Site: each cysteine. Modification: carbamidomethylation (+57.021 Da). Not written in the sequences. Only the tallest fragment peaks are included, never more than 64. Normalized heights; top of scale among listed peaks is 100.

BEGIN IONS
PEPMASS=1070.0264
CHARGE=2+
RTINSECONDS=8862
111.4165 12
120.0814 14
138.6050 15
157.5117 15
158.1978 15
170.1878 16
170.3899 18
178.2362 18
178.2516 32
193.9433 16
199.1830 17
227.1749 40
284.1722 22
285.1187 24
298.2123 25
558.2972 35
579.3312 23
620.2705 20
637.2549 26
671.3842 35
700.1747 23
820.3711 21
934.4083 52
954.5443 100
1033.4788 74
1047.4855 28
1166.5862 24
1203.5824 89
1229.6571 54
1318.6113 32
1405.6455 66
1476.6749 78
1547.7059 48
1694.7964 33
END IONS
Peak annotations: 820.3711 [y6], 934.4083 [y7], 1033.4788 [y8], 1203.5824 [y10], 1318.6113 [y11], 1405.6455 [y12], 1476.6749 [y13], 1547.7059 [y14], 1694.7964 [y15], 227.1749 [b2], 298.2123 [b3], 199.1830 [a2], 120.0814 [immonium F]
Possible identities:
#1 ILAFFAASDGIVNENLCER [0.99]
Elemental formula: C94H147N25O30S
Calculated monoisotopic mass: 2138.0466 Da
Error: -3.9 ppm
Intensity explained: 51%
From protein: Ribonucleoside-diphosphate reductase small chain (rnr-2, P42170)
Residues: 122-140
Taxon: Caenorhabditis elegans
Neutral mass: 2138.038 Da

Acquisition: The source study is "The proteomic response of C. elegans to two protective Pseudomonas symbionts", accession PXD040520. This one is from Caenorhabditis elegans. Recorded for this sample: material: whole body; genotype: wild type; treatment: Pseudomonas lurida MYb11; time: 12 h post L4 (young adult); medium: peptone-free medium plates. The enzyme used for digestion was trypsin. The spectra come from Orbitrap Fusion Lumos, and fragmentation was by HCD.